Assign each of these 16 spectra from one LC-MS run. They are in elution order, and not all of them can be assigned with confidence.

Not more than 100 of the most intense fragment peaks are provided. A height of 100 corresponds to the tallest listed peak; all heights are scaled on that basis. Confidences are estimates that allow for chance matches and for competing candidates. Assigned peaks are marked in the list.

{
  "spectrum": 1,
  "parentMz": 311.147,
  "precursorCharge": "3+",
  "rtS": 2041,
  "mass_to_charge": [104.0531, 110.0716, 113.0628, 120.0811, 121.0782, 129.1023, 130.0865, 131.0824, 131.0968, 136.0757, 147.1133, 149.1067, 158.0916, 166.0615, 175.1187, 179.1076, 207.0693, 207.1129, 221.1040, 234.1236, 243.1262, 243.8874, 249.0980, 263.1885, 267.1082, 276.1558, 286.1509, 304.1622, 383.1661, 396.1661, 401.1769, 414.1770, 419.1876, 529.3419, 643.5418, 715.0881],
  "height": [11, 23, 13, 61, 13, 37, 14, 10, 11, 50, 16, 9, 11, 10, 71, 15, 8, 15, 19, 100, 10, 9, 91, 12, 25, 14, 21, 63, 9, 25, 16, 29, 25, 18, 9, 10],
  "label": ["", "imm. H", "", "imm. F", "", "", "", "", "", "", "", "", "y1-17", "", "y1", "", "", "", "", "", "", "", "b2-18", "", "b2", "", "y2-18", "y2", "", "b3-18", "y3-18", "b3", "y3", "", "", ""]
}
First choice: EHFVDER, 0.85
Monoisotopic mass: 930.4195 Da
Share of listed intensity explained: 51%
Observed mass: 930.419 Da
Order taken from the database: E1-H2

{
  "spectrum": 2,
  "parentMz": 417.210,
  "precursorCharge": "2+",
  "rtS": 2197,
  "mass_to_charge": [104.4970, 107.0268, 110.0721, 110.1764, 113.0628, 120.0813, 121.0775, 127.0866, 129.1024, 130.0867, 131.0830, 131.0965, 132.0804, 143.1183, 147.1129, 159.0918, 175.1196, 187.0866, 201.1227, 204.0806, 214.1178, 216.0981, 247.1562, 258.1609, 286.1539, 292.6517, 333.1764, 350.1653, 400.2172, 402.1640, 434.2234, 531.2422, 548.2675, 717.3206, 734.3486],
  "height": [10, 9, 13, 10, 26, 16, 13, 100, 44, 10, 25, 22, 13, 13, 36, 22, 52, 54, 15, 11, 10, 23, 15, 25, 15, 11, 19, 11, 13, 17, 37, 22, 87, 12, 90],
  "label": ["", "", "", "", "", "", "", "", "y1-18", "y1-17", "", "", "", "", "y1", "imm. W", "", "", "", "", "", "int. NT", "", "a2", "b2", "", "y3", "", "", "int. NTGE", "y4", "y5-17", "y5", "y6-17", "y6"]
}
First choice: VWNTGEK, 0.95
Monoisotopic mass: 832.4079 Da
Share of listed intensity explained: 50%
Protein: GDSL esterase/lipase (LOC112274425, A9T7R2)
Species: Physcomitrium patens
Observed mass: 832.405 Da
Order taken from the database: G5-E6

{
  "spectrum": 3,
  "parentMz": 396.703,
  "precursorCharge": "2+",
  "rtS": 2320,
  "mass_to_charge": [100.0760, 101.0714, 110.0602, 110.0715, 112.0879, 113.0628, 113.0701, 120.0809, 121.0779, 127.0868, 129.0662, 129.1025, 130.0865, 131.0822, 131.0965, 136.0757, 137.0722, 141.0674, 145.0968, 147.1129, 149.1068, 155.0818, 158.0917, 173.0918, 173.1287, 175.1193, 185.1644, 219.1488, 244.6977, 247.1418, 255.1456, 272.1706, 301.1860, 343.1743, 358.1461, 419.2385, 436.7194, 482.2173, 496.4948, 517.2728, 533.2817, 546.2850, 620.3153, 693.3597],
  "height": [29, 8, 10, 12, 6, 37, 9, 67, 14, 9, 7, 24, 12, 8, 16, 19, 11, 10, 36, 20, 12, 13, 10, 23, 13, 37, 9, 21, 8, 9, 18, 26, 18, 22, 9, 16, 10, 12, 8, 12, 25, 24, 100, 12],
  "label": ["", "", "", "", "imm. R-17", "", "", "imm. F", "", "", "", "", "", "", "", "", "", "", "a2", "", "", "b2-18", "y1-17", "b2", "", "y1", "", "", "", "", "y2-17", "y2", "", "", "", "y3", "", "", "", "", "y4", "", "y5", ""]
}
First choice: ATSNFPR, 0.90
Monoisotopic mass: 791.3926 Da
Share of listed intensity explained: 45%
Protein: Pectate lyase superfamily protein domain-containing protein (LOC112286379, A0A2K1K3Y9)
Species: Physcomitrium patens
Observed mass: 791.391 Da
Order taken from the database: A1-T2

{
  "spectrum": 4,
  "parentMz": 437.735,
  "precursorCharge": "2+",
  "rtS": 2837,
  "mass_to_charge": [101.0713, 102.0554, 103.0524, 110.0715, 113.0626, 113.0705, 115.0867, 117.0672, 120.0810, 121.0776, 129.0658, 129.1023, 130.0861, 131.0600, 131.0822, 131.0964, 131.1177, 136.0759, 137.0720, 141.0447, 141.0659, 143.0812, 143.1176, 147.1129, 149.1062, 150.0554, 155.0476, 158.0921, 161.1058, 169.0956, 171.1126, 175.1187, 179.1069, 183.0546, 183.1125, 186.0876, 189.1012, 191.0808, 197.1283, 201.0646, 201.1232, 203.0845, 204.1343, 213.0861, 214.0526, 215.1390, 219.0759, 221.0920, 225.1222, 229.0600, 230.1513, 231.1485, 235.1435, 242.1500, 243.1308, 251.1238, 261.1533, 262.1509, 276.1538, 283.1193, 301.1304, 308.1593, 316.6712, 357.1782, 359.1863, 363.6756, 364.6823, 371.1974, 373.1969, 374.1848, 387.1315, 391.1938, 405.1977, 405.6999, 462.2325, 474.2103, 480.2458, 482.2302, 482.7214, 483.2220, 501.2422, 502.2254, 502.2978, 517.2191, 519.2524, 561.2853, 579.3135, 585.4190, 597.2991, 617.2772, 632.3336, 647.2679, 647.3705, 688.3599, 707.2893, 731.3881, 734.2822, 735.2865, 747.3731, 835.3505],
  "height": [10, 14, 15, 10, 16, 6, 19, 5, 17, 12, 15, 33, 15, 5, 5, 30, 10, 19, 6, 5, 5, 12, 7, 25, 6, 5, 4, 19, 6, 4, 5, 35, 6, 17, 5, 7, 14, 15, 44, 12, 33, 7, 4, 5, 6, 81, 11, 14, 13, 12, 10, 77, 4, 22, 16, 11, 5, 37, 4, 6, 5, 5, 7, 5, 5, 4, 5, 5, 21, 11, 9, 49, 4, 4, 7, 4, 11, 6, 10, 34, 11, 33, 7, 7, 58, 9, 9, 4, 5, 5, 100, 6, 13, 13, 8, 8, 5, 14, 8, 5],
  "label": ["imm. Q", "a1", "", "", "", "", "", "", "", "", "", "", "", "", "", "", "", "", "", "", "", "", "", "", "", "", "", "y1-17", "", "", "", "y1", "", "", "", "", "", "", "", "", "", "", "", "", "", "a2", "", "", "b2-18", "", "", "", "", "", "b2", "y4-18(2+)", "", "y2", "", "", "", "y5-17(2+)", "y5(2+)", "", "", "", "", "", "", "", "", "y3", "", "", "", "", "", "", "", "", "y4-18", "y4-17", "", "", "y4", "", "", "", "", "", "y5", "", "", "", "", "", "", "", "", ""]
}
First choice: EILQESR, 0.80
Observed mass: 873.455 Da

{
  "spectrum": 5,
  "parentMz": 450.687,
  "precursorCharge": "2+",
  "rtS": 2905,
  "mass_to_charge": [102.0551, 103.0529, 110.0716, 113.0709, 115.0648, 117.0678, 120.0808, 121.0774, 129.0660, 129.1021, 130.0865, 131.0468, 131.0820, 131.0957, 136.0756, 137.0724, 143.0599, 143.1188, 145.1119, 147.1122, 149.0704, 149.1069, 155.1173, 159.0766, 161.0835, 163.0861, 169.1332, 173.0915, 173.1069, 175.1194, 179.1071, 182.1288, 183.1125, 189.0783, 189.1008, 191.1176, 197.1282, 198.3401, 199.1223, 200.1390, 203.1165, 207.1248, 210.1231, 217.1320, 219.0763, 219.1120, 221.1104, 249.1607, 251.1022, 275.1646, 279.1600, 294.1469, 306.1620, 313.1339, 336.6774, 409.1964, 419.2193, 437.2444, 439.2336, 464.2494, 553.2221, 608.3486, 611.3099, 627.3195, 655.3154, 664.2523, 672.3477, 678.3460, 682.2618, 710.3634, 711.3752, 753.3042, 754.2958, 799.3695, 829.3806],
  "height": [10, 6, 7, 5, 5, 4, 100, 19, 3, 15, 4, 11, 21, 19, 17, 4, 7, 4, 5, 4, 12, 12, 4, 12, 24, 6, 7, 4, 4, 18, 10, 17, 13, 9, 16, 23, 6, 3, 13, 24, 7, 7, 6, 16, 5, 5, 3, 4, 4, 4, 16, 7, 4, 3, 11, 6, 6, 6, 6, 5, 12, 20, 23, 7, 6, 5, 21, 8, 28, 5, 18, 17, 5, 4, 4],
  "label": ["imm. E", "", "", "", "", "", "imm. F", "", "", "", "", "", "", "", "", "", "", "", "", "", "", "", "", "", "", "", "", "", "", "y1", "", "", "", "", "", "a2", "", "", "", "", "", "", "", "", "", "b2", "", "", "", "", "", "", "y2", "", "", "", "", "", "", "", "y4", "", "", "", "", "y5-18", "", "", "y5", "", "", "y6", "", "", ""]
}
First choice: FAESC[Carbamidomethyl]MR, 0.80
Observed mass: 899.359 Da

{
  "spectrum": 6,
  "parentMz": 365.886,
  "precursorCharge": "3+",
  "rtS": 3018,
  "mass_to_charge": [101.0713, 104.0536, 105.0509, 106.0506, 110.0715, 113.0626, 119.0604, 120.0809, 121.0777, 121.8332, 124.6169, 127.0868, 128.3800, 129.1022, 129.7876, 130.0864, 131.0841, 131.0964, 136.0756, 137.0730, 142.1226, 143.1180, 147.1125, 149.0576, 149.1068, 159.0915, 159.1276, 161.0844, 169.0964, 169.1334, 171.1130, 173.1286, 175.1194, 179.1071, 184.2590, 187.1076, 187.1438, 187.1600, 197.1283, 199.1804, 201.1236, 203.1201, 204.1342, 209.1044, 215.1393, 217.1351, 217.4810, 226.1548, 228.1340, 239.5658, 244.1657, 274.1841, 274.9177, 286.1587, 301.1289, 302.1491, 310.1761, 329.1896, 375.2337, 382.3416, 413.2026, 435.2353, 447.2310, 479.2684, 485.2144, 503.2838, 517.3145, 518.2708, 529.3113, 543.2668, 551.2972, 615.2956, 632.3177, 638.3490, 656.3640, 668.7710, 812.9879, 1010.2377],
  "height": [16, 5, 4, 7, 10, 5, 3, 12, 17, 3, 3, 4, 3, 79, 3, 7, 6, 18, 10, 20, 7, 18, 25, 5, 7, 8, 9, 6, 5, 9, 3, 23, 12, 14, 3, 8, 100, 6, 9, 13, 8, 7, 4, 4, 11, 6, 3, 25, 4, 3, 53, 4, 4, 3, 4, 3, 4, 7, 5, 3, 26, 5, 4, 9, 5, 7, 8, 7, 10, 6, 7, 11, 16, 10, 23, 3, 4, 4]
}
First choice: no peptide assigned
Observed mass: 1094.636 Da

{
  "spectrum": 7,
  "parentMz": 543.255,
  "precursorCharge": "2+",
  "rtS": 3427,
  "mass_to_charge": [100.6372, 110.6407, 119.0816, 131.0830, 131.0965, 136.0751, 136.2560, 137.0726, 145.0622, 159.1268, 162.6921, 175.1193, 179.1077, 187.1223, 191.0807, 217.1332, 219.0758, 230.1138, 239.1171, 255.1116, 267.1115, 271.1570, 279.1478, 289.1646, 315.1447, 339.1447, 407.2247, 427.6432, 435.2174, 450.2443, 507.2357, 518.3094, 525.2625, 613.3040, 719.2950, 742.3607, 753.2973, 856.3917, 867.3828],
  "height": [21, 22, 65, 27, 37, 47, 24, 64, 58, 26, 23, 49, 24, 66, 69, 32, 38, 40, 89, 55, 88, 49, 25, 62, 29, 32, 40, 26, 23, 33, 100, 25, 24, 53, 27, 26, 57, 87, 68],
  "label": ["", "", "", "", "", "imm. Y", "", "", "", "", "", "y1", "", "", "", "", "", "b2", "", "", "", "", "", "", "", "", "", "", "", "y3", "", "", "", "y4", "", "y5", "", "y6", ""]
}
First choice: TQNEYFQR, 0.90
Monoisotopic mass: 1084.4938 Da
Share of listed intensity explained: 19%
Protein: Sec16 Sec23-binding domain-containing protein (LOC112283956, A0A2K1LA85)
Species: Physcomitrium patens
Observed mass: 1084.495 Da
Order taken from the database: T1-Q2, F6-Q7

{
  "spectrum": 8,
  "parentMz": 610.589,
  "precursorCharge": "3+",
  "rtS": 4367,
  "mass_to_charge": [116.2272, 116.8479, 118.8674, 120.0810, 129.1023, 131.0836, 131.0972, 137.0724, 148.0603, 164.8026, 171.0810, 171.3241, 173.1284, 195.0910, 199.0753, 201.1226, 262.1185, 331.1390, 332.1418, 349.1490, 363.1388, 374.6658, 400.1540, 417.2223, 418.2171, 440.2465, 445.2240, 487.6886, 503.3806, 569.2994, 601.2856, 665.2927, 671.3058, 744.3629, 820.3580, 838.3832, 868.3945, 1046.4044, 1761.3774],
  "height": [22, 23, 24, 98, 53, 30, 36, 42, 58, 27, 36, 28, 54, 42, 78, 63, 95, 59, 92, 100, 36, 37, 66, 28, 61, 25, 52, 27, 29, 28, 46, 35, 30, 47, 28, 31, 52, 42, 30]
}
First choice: not identified
Observed mass: 1828.745 Da

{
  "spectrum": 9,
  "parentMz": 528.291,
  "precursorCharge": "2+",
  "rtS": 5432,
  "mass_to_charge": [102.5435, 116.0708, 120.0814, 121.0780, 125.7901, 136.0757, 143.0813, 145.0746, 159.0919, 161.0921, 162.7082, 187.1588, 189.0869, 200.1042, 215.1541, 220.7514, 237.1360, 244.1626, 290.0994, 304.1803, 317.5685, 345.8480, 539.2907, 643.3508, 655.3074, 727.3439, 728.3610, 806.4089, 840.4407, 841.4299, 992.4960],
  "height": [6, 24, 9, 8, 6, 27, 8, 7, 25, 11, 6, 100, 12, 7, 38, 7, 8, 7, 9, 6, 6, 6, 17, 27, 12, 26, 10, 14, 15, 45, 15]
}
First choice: unknown
Observed mass: 1054.567 Da

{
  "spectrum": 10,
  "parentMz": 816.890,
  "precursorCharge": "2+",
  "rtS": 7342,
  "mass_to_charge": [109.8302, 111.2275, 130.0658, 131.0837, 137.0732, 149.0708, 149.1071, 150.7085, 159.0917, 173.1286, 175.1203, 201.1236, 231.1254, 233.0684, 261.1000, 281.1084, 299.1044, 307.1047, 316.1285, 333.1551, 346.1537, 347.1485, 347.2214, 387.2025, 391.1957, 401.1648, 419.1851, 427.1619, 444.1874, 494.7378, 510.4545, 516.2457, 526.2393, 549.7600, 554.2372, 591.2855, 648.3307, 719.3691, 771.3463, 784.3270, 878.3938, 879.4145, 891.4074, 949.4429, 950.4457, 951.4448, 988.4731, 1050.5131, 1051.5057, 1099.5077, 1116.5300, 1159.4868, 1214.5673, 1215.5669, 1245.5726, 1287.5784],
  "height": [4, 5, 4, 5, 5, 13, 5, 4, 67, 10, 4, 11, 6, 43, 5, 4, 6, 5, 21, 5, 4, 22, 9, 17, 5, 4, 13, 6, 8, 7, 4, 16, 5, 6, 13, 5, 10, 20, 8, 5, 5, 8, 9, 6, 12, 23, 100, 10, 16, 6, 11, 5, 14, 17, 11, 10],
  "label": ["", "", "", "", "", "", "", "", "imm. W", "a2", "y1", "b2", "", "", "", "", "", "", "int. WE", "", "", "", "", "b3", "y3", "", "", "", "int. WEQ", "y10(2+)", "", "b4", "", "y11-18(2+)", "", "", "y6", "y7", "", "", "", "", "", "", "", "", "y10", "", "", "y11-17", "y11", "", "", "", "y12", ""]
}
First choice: SLWEQPGDAGSISER at M+1, 0.90
Monoisotopic mass: 1630.7587 Da
Share of listed intensity explained: 48%
Observed mass: 1631.765 Da (M+1 peak)
Order taken from the database: S1-L2, P6-D8, G10-I12, S13-E14

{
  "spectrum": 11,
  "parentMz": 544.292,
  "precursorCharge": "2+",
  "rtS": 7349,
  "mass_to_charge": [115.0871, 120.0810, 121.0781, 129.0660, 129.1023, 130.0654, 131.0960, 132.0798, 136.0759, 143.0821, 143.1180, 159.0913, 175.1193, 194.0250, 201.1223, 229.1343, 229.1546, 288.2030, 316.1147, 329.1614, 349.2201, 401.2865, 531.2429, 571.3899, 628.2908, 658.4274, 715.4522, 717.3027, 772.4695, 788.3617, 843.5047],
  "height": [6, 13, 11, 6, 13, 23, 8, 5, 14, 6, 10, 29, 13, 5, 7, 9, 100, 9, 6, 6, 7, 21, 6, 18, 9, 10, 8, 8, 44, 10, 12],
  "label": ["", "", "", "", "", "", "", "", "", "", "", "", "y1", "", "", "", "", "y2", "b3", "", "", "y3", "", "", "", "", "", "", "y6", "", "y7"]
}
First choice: DEAEKNLLR, 0.85
Monoisotopic mass: 1086.5669 Da
Share of listed intensity explained: 23%
Protein: phenylalanine--tRNA ligase (LOC112276212, A9TXE7)
Species: Physcomitrium patens
Observed mass: 1086.569 Da
Order taken from the database: D1-E2, E4-N6
Likely co-fragmented peptide: SKDEAWAAGGSGILLR, 3+, precursor 544.29. Ions: 531.24 -> b5 | 571.39 -> y5 | 658.43 -> y6 | 788.36 -> b7

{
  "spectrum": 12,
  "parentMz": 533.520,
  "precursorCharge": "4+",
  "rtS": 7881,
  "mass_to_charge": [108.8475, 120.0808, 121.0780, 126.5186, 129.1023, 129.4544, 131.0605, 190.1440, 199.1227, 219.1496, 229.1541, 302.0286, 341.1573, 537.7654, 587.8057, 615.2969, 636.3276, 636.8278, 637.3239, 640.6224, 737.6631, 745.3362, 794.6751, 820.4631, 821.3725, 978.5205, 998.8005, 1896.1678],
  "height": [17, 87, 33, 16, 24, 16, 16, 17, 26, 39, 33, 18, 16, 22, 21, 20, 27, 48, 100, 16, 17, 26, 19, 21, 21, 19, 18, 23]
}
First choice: not identified
Observed mass: 2130.051 Da

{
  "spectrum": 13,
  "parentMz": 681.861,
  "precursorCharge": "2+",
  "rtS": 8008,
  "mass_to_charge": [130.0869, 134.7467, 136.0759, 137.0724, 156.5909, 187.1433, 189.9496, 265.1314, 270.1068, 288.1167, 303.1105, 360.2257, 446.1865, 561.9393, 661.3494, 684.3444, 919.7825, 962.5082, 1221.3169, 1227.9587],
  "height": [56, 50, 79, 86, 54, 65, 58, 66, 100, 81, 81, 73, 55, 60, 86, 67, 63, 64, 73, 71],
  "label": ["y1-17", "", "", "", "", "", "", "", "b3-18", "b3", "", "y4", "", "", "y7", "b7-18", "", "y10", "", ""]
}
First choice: DATISTLATEVGGK, 0.90
Monoisotopic mass: 1361.7038 Da
Share of listed intensity explained: 38%
Protein: MPN domain-containing protein (LOC112293506, A9TB60)
Species: Physcomitrium patens
Observed mass: 1361.707 Da
Order taken from the database: D1-T3, S5-L7, A8-E10, V11-K14

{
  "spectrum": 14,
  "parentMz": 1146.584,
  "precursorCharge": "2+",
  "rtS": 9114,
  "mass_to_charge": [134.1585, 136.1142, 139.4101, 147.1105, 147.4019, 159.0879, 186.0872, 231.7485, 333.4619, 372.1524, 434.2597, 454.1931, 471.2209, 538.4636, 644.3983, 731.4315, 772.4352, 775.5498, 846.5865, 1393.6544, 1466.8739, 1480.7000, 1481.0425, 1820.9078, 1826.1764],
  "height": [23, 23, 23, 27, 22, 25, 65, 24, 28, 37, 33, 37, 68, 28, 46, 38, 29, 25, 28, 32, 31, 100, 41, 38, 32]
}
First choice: not identified
Observed mass: 2291.153 Da

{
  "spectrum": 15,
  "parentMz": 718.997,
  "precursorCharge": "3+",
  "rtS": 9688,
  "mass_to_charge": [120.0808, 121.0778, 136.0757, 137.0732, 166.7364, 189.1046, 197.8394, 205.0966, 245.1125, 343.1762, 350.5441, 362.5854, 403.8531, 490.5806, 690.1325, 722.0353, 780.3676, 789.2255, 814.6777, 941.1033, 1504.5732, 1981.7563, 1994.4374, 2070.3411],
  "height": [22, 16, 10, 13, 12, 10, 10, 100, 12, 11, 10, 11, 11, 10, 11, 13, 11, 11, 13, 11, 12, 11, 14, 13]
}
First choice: not identified
Observed mass: 2153.969 Da

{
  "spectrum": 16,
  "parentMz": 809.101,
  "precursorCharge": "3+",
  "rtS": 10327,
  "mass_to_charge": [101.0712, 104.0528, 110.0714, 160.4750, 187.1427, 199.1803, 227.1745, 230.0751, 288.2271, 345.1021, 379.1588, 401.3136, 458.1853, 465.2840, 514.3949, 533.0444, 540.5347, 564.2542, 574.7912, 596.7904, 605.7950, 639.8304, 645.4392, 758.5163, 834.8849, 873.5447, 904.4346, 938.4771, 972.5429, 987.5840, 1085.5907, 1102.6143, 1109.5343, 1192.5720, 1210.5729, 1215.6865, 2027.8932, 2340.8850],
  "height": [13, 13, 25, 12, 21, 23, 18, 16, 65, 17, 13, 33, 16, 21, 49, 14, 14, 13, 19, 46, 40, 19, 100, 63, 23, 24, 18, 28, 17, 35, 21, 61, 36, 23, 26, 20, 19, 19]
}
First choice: not identified
Observed mass: 2424.281 Da

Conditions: Organism of origin: Physcomitrium patens. Sample conditions: material: protonema; treatment: low light; mixed genotypes: wild type background (plastid roGFP2 sensor line) and gr1 knockout. Digestion enzyme: trypsin. Spectra from Q Exactive, fragmentation method HCD.